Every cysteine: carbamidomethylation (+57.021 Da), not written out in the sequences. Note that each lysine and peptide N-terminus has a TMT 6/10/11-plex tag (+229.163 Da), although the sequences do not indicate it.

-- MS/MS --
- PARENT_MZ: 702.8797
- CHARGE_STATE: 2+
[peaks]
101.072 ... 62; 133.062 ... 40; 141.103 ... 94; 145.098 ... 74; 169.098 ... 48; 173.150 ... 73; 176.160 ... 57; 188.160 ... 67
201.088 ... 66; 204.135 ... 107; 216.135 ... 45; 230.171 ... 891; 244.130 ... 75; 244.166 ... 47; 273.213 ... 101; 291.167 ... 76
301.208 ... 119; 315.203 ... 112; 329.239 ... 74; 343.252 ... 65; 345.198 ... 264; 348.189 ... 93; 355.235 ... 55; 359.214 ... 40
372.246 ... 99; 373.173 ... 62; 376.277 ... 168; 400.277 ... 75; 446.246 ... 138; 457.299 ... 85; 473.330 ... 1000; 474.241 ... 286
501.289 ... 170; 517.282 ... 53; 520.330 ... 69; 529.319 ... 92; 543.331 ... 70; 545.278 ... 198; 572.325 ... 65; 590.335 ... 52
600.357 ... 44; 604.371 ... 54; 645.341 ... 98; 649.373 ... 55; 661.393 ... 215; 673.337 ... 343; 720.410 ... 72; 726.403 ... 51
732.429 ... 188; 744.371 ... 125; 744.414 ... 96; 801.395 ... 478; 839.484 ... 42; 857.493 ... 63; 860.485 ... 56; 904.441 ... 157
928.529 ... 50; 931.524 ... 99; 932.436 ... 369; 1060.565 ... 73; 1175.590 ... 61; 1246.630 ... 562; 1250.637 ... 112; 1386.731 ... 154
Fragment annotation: 376.277 [y1] | 473.330 [y2] | 604.371 [y3] | 661.393 [y4] | 732.429 [y5] | 860.485 [y6] | 931.524 [y7] | 1060.565 [y8] | 345.198 [b1] | 474.241 [b2] | 545.278 [b3] | 673.337 [b4] | 744.371 [b5] | 801.395 [b6] | 932.436 [b7] | 446.246 [a2] | 517.282 [a3] | 645.341 [a4] | 904.441 [a7] | 201.088 [int. EA] | 101.072 [Imm-Q] | 230.171 [intact tag]
Shortlist:
1. DEAQAGMPK 0.99
Formula: C54[13C]8H103N13[15N]2O19S
Theoretical neutral mass: 1403.7484 Da
Error: -2.6 ppm
Explained intensity: 60%
Backbone bonds with an ion: 8 of 8
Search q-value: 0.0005
Precursor neutral mass: 1403.745 Da
Order not fixed by the main ion series: none

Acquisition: The biological source of the sample is Cupriavidus necator H16. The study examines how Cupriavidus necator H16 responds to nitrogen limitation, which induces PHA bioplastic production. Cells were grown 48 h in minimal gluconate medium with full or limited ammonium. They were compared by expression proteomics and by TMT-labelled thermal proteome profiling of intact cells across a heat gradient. Recorded for this sample: strain: H16; material: cells. Protease: trypsin. MS/MS acquired on Q Exactive. Fragments with a clear isotope pattern were recalculated as singly charged ions.